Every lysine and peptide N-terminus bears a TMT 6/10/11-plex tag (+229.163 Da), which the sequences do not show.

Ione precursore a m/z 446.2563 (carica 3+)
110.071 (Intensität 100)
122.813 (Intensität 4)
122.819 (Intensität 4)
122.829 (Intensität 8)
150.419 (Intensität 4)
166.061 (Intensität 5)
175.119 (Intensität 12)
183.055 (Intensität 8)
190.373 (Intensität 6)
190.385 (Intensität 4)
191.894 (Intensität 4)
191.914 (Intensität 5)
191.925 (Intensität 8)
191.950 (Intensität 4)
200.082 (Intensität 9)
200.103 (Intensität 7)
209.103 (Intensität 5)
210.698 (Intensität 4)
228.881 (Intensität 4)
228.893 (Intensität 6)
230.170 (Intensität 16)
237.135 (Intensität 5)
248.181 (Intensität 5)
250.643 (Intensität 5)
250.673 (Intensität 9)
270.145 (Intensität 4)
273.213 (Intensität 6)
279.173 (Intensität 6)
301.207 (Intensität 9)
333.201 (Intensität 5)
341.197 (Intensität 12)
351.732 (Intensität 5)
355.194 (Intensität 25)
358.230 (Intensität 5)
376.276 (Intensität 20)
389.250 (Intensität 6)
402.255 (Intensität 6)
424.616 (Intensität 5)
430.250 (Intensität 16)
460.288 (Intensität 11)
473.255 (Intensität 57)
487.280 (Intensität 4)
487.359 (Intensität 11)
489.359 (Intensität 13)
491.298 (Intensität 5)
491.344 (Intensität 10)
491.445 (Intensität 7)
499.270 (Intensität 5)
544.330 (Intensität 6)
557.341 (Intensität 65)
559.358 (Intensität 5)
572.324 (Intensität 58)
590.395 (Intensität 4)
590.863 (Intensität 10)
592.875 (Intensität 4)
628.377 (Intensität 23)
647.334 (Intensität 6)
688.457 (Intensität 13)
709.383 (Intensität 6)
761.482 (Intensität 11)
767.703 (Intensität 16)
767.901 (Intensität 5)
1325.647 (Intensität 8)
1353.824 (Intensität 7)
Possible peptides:
1. QDVHAPATLR, 99%
Modified residues: only the fixed ones | Molecular formula: C55[13C]4H98N17[15N]O17 | Mass error: +0.7 ppm | Matched intensity: 55% | Backbone bonds with an ion: 8 of 9 | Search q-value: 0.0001 | Neutral mass: 1335.747 Da
Labelled peaks:
110.071,H immonium
175.119,y1
209.103,HA internal
230.170,cleaved tag
237.135,VH internal
270.145,PAT internal
279.173,y5²⁺
355.194,b4²⁺
358.230,b1
389.250,y3
460.288,y4
473.255,b2
544.330,a3
557.341,y5
572.324,b3
628.377,y6
709.383,b4

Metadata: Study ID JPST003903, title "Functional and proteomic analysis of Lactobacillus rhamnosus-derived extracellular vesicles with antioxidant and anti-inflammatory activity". The analysed material came from Lacticaseibacillus rhamnosus. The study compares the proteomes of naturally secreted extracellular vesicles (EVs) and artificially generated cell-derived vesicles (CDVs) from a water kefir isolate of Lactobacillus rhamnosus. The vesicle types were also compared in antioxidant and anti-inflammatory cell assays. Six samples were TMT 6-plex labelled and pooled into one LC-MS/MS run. Sample details: strain: BS-Pro-8 (KCTC 15876BP); material: bacterial vesicles (extracellular vesicles and cell-derived vesicles, pooled); method: TMT 6-plex, nano-LC C18, Orbitrap Exploris 480; tmt channels: extracellular vesicles and cell-derived vesicles. Cleavage enzyme: trypsin. The spectra were recorded with HCD fragmentation.